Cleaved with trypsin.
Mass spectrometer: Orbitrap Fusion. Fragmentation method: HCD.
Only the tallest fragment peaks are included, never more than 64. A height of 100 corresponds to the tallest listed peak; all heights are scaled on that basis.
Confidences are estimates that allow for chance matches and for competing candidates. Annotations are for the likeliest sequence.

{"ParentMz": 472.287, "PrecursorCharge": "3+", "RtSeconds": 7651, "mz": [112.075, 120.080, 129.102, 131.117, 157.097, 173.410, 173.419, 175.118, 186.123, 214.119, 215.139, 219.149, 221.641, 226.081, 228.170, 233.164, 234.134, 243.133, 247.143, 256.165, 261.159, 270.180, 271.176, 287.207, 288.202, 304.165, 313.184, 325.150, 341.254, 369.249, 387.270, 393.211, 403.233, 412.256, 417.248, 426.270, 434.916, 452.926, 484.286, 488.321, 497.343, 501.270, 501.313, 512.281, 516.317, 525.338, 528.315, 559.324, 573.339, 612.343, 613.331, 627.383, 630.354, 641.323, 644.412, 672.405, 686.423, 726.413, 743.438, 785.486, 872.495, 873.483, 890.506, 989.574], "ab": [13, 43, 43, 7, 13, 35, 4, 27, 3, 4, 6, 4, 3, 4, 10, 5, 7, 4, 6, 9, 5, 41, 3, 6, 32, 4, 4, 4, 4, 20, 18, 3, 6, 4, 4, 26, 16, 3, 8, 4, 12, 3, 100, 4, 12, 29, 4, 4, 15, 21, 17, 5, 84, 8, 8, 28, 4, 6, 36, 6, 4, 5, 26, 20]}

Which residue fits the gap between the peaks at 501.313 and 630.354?
That is a gap of 129.041, so it matches glutamate (E) (residue mass 129.043).

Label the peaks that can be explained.
120.080 = imm. F | 129.102 = a2 | 157.097 = b2 | 175.118 = y1 | 186.123 = NV-CO internal | 214.119 = NV internal | 215.139 = LE-CO internal | 219.149 = VF-CO internal | 228.170 = K[+27.9949]V-CO internal | 233.164 = FL-CO internal | 243.133 = LE internal | 247.143 = VF internal | 256.165 = K[+27.9949]V internal | 261.159 = FL internal | 270.180 = b3 | 271.176 = y2-NH3 | 288.202 = y2 | 369.249 = VLK[+27.9949] internal | 387.270 = y3 | 403.233 = K[+27.9949]VF internal | 426.270 = b4 | 484.286 = y4-NH3 | 497.343 = a5 | 501.313 = y4 | 516.317 = LK[+27.9949]VF internal | 525.338 = b5 | 573.339 = y9++ | 612.343 = y5-H2O | 613.331 = y5-NH3 | 630.354 = y5 | 644.412 = a6 | 672.405 = b6 | 726.413 = y6-NH3 | 743.438 = y6 | 785.486 = b7 | 872.495 = y7-H2O | 873.483 = y7-NH3 | 890.506 = y7 | 989.574 = y8

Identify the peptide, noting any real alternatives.
GVLK[+27.9949]VFLENVIR
Estimated probability: 90%
Other candidates: none

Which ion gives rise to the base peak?
m/z 501.313 is assigned as y4, that is, the last 4 residues (NVIR), charge 1+.